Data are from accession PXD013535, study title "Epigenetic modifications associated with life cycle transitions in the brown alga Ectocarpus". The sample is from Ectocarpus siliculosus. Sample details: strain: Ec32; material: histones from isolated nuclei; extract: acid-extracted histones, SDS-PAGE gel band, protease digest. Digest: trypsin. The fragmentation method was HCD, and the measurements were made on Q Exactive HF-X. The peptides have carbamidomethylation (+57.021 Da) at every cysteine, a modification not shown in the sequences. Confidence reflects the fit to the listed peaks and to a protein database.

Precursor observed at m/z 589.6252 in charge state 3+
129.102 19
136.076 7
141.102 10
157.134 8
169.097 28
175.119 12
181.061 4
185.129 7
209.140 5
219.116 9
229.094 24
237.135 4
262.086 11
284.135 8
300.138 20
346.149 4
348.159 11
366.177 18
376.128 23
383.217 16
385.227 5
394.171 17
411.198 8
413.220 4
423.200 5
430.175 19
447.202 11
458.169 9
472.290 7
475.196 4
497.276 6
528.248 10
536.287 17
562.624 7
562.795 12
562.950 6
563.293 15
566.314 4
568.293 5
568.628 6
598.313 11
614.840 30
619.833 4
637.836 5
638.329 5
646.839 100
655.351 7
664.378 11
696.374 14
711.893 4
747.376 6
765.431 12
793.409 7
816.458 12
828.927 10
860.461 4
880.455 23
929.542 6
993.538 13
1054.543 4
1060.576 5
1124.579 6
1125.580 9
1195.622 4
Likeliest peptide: GGNM(+15.99)VPAMIDTKLM(+15.99)TR (confident)
Chemical formula: C72H127N21O24S3; Matched intensity: 71%; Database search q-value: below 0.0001; From protein: Manganese stabilising protein (PsbO, D8LG03); Position in protein: 136-151; Taxon: Ectocarpus siliculosus
Explained peaks:
| m/z | ion |
|---|---|
| 141.102 | internal PA-28 |
| 169.097 | internal PA |
| 175.119 | y1 |
| 229.094 | b3 |
| 262.086 | internal NM(+15.99) |
| 300.138 | internal PAM |
| 376.128 | b4 |
| 383.217 | y6^2+ |
| 411.198 | b5-64 |
| 413.220 | internal PAMI |
| 423.200 | y3 |
| 447.202 | a5 |
| 458.169 | b5-17 |
| 472.290 | y4-64 |
| 475.196 | b5 |
| 497.276 | y8^2+ |
| 528.248 | internal PAMID |
| 536.287 | y4 |
| 562.795 | y9^2+ |
| 563.293 | y9^2+ isotope |
| 566.314 | y10-64^2+ |
| 568.293 | precursor-64^3+ |
| 568.628 | precursor-64^3+ isotope |
| 598.313 | y10^2+ |
| 614.840 | y11-64^2+ |
| 637.836 | y11-18^2+ |
| 638.329 | y11-17^2+ |
| 646.839 | y11^2+ |
| 664.378 | y5 |
| 696.374 | y12^2+ |
| 765.431 | y6 |
| 816.458 | y7-64 |
| 880.455 | y7 |
| 929.542 | y8-64 |
| 993.538 | y8 |
| 1060.576 | y9-64 |
| 1124.579 | y9 |
| 1195.622 | y10 |